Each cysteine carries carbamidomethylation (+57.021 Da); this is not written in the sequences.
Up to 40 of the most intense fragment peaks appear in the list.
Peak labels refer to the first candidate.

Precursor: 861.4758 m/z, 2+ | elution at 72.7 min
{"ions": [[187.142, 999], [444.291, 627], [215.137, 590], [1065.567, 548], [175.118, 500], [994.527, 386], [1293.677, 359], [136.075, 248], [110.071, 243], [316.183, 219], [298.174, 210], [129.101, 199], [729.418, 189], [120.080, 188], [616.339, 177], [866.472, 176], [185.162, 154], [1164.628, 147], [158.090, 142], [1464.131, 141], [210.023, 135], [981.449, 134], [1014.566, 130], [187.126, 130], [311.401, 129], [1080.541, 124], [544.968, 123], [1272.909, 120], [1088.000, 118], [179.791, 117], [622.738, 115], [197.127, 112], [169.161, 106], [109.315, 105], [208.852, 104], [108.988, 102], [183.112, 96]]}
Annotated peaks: 175.12 is y1 +R; 444.29 is y4 +GLV; 616.34 is y6 +GD; 729.42 is y7 +L; 866.47 is y8 +H; 994.53 is y9 +Q; 1065.57 is y10 +A; 1164.63 is y11 +V; 1293.68 is y12 +E; 215.14 is b2 +TL; 316.18 is b3 +T; 158.09 is y1-NH3; 197.13 is b2-H2O; 298.17 is b3-H2O; 187.14 is a2; 110.07 is imm. H
Assignment: TLTLEVAQHLGDGLVR [99%]
PTMs: none; Chemical formula: C75H128N22O24; Explained intensity: 67%; Protein's organism: Streptomyces coelicolor

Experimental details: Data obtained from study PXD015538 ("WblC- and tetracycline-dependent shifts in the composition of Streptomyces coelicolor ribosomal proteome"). The sample material stems from Streptomyces coelicolor A3(2). The study tests whether the antibiotic-responsive transcription factor WblC (WhiB7) changes the protein composition of ribosomes during tetracycline stress in Streptomyces coelicolor. 70S ribosome fractions from untreated wild type, tetracycline-treated wild type and tetracycline-treated ΔwblC cells were compared by label-free quantitative proteomics. Digestion was done with trypsin. Fragmentation was carried out by HCD, with Q Exactive as the instrument.